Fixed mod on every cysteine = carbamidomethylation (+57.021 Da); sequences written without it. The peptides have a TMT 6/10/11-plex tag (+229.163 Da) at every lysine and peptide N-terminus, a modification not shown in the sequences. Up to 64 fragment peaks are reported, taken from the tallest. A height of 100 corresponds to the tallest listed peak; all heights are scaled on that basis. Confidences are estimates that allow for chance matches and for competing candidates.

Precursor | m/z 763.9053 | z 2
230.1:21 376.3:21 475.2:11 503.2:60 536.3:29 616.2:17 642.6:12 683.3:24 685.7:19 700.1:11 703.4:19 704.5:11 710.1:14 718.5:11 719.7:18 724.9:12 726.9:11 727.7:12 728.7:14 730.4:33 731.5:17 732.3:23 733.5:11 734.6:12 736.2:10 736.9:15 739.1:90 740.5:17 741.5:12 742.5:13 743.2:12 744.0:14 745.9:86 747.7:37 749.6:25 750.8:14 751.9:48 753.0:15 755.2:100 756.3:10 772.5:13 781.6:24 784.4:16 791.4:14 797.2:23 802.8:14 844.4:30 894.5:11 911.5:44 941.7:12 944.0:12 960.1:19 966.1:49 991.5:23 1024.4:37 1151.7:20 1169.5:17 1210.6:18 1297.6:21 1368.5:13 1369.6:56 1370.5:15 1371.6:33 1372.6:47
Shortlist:
#1 SGEINNFCK: 0.99
Modifications: only the fixed ones | Chemical formula: C60[13C]8H109N15[15N]2O20S | Mass error: -0.3 ppm | Intensity explained: 32% | Bonds covered: 7 of 8 | From protein: Phosphate system positive regulatory protein PHO81 (PHO81, P17442) | Order taken from the database: G2-E3
What each peak is:
376.3 → y1
475.2 → a3
503.2 → b3
536.3 → y2
616.2 → b4
683.3 → y3
730.4 → b5
731.5 → b5 isotope
755.2 → prec-H2O^2
797.2 → y4
844.4 → b6
911.5 → y5
991.5 → b7
1024.4 → y6
1210.6 → y8

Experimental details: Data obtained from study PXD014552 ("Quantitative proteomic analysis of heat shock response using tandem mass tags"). The biological source of the sample is Saccharomyces cerevisiae. The sample: run type: fraction series; method: TMT 2-plex, multinotch SPS-MS3, Orbitrap Fusion; fraction: super-fraction 2. The fragment scans are low resolution (about ±0.5 m/z).